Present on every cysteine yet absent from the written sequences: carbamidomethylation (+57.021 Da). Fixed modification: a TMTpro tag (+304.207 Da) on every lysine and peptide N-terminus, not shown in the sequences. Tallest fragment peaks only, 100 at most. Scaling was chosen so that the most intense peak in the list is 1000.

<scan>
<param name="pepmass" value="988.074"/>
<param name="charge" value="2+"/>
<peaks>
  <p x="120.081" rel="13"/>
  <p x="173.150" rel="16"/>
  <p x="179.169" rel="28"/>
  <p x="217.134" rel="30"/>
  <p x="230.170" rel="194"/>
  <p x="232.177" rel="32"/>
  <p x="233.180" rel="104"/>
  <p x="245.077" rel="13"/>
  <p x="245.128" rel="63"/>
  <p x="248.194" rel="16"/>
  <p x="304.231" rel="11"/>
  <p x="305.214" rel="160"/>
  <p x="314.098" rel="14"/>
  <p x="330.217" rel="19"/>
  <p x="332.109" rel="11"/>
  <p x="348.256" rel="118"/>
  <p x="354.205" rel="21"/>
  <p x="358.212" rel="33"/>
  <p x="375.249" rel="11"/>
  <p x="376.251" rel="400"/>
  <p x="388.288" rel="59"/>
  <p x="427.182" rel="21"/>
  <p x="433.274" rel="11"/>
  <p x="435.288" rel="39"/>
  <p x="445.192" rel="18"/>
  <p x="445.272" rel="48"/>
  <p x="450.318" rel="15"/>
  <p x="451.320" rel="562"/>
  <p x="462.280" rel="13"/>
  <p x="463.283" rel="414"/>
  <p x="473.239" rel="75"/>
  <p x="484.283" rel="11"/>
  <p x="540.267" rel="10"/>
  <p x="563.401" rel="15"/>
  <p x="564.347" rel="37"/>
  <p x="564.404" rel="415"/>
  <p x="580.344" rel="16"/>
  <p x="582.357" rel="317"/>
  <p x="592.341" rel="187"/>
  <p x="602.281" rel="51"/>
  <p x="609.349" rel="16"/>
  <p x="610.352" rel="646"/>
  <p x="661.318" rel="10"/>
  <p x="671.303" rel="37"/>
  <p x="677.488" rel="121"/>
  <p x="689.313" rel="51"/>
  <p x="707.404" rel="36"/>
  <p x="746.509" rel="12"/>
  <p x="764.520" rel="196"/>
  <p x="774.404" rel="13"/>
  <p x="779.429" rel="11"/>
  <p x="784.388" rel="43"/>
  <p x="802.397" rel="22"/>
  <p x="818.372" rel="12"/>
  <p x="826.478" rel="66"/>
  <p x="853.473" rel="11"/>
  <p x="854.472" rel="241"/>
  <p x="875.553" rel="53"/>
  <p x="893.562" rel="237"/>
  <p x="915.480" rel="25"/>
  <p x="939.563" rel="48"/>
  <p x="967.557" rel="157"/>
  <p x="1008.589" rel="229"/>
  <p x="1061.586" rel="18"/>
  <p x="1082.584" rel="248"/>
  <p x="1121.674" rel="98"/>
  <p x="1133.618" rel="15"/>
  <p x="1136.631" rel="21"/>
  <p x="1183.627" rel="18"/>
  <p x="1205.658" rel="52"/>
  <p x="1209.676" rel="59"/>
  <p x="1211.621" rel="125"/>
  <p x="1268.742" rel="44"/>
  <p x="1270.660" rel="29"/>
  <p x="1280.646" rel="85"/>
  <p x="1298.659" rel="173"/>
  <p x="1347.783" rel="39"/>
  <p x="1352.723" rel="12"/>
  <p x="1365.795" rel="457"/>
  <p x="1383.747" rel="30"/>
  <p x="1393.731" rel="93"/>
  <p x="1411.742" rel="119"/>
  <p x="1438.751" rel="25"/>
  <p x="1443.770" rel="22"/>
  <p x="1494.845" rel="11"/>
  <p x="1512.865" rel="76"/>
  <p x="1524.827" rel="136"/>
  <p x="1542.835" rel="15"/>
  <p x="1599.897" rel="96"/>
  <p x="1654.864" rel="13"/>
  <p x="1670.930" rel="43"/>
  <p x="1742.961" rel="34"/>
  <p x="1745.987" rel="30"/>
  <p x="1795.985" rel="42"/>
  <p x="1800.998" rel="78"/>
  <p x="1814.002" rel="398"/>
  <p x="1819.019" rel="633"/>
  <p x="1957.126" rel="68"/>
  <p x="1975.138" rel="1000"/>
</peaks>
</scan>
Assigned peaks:
precursor: 1975.138
b3: 610.352
y1: 451.320
y9: 1365.795
y2: 564.404
b2: 463.283
b1: 376.251
a3: 582.357
b7: 1082.584
b5: 854.472
y5: 893.562
y6: 1008.589
y4: 764.520
b3-H2O: 592.341
b9: 1298.659
whole tag: 305.214
b6: 967.557
b11: 1524.827
b8: 1211.621
y3: 677.488
b10: 1411.742
a1: 348.256
y7: 1121.674
y11: 1599.897
b10-H2O: 1393.731
b9-H2O: 1280.646
y10: 1512.865
int PFID: 473.239
a5: 826.478
int FP: 245.128
y5-H2O: 875.553
int PFIDE: 602.281
int PFIDES: 689.313
b2-H2O: 445.272
a6: 939.563
y8: 1268.742
a2: 435.288
y9-H2O: 1347.783
b4: 707.404
int PFI: 358.212
int FP-CO: 217.134
a10: 1383.747
a9: 1270.660
int IDES: 445.192
a8: 1183.627
int DES-H2O: 314.098
int DE: 245.077
Imm-F: 120.081
y4-H2O: 746.509
int DES: 332.109
y10-H2O: 1494.845
Top candidate: ASFPFIDESILK
Conf.: near certain
Modifications: only the fixed ones; Monoisotopic mass: 1974.1323 Da; Share of listed intensity explained: 77%; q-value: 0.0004; Source protein: Flavin-containing monooxygenase (LOC103050505, A0A9F2RBE5); Organism: Python bivittatus; Precursor neutral mass: 1974.133 Da; Residues the ladder does not order: none

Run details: Species sampled: Python bivittatus. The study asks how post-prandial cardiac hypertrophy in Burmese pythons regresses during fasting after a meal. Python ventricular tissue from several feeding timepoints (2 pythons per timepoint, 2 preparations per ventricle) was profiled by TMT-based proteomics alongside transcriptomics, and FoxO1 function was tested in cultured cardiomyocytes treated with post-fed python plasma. Conditions of this sample: material: heart ventricle tissue; mixed: pooled feeding timepoints (TMT multiplex). The digesting enzyme was trypsin. Spectrometer: Q Exactive HF-X. Fragments with a clear isotope pattern were recalculated as singly charged ions.